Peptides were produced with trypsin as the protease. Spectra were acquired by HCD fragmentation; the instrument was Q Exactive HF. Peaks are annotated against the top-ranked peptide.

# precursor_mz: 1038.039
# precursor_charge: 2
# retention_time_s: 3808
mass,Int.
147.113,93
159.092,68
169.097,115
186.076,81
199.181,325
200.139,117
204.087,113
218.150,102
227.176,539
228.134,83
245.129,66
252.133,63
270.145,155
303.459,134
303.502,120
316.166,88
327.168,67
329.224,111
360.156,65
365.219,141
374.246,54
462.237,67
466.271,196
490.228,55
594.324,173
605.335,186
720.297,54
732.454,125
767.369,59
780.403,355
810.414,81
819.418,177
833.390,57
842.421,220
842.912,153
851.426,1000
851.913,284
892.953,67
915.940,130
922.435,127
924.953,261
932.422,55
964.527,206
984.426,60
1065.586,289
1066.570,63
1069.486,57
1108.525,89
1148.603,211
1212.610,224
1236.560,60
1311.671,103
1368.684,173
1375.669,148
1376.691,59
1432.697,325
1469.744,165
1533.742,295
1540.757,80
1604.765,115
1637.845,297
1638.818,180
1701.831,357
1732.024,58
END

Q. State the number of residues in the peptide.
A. 18 residues in total.

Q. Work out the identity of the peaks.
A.
* 227.176 = b(2)
* 1701.831 = y(15)
* 780.403 = y(6)
* 199.181 = a(2)
* 1432.697 = y(12)
* 1533.742 = y(13)
* 1065.586 = y(9)
* 924.953 = y(16) 2+
* 1212.610 = y(10)
* 842.421 = y(15)-H2O 2+
* 964.527 = y(8)
* 466.271 = y(4)
* 594.324 = y(5)
* 1469.744 = y(13)-CH4SO
* 270.145 = int PAT
* 842.912 = y(15)-NH3 2+
* 1375.669 = y(11)
* 365.219 = y(3)
* 915.940 = y(16)-H2O 2+
* 200.139 = y(2)-H2O
* 1604.765 = y(14)
* 169.097 = int PA
* 1311.671 = y(11)-CH4SO
* 218.150 = y(2)
* 147.113 = y(1)
* 316.166 = int FPA
* 159.092 = imm(W)
* 892.953 = y(16)-CH4SO 2+
* 327.168 = int PATG
* 245.129 = int FP
* 252.133 = int PAT-H2O
* 767.369 = y(13) 2+
* 490.228 = int PATGY
* 374.246 = b(3)

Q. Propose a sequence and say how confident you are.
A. ILFPATGYM[Oxidation]TLAWQTFAK (confident, 99%)